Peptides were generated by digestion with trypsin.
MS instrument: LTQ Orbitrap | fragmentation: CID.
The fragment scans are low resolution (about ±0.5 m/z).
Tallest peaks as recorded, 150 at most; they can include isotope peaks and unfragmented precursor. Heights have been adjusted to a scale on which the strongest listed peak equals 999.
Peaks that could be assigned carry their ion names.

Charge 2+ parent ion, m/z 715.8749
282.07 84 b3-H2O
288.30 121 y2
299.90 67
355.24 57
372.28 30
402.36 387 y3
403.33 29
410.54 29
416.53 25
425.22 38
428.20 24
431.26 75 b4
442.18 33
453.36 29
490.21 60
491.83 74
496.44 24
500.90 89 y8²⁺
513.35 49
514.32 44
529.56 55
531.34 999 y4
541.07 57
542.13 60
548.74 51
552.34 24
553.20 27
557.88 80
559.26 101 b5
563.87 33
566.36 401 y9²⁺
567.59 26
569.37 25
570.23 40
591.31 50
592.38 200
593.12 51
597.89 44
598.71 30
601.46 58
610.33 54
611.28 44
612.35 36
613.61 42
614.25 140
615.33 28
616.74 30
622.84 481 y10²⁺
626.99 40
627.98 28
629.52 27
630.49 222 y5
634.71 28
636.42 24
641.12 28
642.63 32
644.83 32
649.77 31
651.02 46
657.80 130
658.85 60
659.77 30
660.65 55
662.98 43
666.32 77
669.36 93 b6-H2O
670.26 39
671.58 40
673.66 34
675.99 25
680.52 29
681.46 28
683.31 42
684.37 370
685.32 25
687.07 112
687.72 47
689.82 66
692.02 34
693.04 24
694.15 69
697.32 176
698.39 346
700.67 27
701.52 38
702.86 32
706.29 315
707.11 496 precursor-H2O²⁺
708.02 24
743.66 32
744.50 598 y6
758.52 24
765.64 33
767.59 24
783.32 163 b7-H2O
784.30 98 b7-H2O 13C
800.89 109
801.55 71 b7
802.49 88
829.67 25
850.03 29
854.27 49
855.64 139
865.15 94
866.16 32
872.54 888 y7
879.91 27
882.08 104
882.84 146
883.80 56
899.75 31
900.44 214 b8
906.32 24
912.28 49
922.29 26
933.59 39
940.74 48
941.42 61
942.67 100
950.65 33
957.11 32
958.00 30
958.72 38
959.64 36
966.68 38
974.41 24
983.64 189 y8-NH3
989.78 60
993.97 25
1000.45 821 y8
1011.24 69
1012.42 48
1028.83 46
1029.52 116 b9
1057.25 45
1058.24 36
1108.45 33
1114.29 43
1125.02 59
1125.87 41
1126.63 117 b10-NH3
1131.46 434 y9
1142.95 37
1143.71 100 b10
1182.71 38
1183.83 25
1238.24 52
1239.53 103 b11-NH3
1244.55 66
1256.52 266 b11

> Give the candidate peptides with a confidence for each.
- VSIMQQNVENLR (0.99)

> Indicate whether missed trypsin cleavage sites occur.
Zero missed sites.

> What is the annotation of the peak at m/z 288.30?
For m/z 288.30, the assignment is y2: the last 2 residues (LR), charge 1+.

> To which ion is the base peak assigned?
The identity of the m/z 531.34 peak is y4: the last 4 residues (ENLR), charge 1+.